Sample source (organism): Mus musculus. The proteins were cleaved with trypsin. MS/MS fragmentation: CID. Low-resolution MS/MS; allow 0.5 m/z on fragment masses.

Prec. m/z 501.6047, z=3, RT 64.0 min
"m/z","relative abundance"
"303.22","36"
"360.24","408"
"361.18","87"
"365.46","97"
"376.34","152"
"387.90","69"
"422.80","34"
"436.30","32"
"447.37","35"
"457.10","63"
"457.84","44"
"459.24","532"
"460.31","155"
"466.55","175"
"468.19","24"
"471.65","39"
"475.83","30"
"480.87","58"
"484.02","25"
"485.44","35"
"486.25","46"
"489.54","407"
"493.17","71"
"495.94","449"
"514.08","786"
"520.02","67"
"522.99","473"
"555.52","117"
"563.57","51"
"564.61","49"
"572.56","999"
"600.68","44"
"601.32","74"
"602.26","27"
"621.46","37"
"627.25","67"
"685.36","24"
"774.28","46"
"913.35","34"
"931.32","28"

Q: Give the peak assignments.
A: [(303.22, "y2 +QR"), (360.24, "y3 +G"), (459.24, "y4 +V"), (774.28, "y7 +DSL"), (387.90, "y7^2"), (601.32, "b3 +(+229.16)-EEI"), (365.46, "b4^2 +Q"), (422.80, "b5^2 +D"), (931.32, "b6 +S"), (466.55, "b6^2"), (522.99, "b7^2 +L"), (514.08, "b7-18^2"), (495.94, "precursor-18^3"), (361.18, "y3 13C"), (602.26, "b3 13C")]

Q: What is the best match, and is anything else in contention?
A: (+229.16)-EEIQDSLVGQR, probability 0.99

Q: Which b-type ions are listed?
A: b3, b4, b5, b6 and b7.